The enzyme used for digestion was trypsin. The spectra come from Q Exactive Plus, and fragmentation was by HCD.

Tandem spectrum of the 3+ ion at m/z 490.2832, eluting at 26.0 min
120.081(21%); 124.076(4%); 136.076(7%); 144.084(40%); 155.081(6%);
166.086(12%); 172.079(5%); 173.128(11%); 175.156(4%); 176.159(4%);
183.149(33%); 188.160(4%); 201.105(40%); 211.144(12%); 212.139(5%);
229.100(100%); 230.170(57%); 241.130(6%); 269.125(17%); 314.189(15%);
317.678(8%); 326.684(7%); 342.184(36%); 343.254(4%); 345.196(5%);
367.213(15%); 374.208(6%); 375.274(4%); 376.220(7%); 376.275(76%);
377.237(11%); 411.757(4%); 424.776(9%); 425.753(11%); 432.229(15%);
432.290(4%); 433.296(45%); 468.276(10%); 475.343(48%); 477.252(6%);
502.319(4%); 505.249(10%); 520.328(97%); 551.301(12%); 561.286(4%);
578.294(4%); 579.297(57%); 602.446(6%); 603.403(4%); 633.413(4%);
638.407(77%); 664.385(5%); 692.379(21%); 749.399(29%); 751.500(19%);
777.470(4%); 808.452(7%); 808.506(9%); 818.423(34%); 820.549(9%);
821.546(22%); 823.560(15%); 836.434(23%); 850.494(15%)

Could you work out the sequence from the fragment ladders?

Converting the precursor at m/z 490.2832 (3+) to neutral mass gives 1467.828 Da.

y series read C-terminus first; origin at water plus a proton (19.018):
y1 376.275: +357.257 = K(+229.16)
y2 433.296: +57.021 = G
y3 520.328: +87.032 = S
y4 633.413: +113.085 = L/I
y6 777.470: +144.057 = a gap (could be G + S, in either order)
Delta mass, final y ion to intact peptide (MH+): 691.37 = a stretch that the mass alone does not identify

b ladder (N-terminus first), start = proton (1.007):
b1 345.196: +344.189 = D with the terminal +229.16
b2 432.229: +87.033 = S
b3 579.297: +147.068 = F
b4 692.379: +113.082 = L/I
b5 749.399: +57.020 = G
b6 836.434: +87.035 = S

The peptide comes out as [TMT6plex]-DSFLGSISGK[TMT6plex], calculated mass 1467.834 Da. The masses do not tell L from I, so that choice is not read from the ladders.

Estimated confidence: 0.99
Peak assignments:
m/z 376.275: y1 +K[TMT6plex]
m/z 433.296: y2 +G
m/z 520.328: y3 +S
m/z 633.413: y4 +I
m/z 777.470: y6 +GS
m/z 345.196: b1 +[TMT6plex]-D
m/z 432.229: b2 +S
m/z 579.297: b3 +F
m/z 692.379: b4 +L
m/z 749.399: b5 +G
m/z 836.434: b6 +S
m/z 502.319: y3-18
m/z 561.286: b3-18
m/z 818.423: b6-18
m/z 551.301: a3
m/z 664.385: a4
m/z 120.081: imm(F)
m/z 230.170: intact tag